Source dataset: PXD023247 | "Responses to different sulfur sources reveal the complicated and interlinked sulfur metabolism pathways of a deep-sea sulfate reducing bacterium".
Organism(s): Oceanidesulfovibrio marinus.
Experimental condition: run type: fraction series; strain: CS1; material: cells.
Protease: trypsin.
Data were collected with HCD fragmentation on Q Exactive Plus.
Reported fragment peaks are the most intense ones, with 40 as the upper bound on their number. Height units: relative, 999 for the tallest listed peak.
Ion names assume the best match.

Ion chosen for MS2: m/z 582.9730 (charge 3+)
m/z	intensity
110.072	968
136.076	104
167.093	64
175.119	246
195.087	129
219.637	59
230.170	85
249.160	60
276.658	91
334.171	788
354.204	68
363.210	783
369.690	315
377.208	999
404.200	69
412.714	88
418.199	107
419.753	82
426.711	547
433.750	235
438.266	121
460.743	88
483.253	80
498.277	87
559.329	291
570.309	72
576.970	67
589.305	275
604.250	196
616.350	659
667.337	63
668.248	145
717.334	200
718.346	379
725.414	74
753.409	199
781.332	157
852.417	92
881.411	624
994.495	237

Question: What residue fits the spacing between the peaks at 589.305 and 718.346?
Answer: For a gap of 129.041, the match is glutamate (E), with residue mass 129.043.

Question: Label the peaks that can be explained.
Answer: y1 175.119; y5 589.305; y6 718.346; y7 881.411; y8 994.495; b3 559.329; b4 616.350; b5 753.409; b5(2+) 377.208; b6(2+) 433.750; a5 725.414; prec-H2O(3+) 576.970; int GH-CO 167.093; int GH 195.087; Imm-H 110.072; Imm-Y 136.076; tag ion 230.170

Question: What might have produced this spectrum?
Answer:
  [TMT6plex]-TLDGHLYESQQAR: very strong
Likely also present: [TMT6plex]-AHNDANILC[Carbamidomethyl]M[Oxidation]GER [z=3] - b2 438.266; b4 667.337; y5 668.248; y6 781.332; b6 852.417